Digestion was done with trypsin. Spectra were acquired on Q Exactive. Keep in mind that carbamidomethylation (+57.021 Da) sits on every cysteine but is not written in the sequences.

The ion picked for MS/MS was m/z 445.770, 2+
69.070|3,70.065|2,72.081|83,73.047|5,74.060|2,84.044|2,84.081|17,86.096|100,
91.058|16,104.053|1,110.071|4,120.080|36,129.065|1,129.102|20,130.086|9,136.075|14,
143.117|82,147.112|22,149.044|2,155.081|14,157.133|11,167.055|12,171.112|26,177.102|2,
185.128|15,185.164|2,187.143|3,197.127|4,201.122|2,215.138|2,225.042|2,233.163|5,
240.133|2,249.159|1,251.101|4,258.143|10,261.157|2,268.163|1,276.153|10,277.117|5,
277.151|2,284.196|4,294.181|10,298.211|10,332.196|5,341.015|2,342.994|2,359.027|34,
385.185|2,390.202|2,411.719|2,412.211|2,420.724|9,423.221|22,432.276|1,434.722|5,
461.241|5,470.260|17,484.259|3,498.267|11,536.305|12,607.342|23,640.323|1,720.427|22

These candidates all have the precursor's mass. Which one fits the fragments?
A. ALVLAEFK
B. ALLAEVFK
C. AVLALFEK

The answer is C. b and y ions with a match: 6 for A, 4 for B and 8 for C.

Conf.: 99%
Annotated peaks: 147.112 [y1], 276.153 [y2], 423.221 [y3], 536.305 [y4], 607.342 [y5], 720.427 [y6], 171.112 [b2], 284.196 [b3], 129.102 [y1-H2O], 130.086 [y1-NH3], 258.143 [y2-H2O], 143.117 [a2], 157.133 [int LA-CO], 185.128 [int LA], 233.163 [int LF-CO], 261.157 [int LF], 277.117 [int FE], 298.211 [int LAL], 332.196 [int ALF], 390.202 [int LFE], 72.081 [Imm-V], 84.044 [Imm-E-H2O], 84.081 [Imm-K-NH3], 86.096 [Imm-L/I], 120.080 [Imm-F]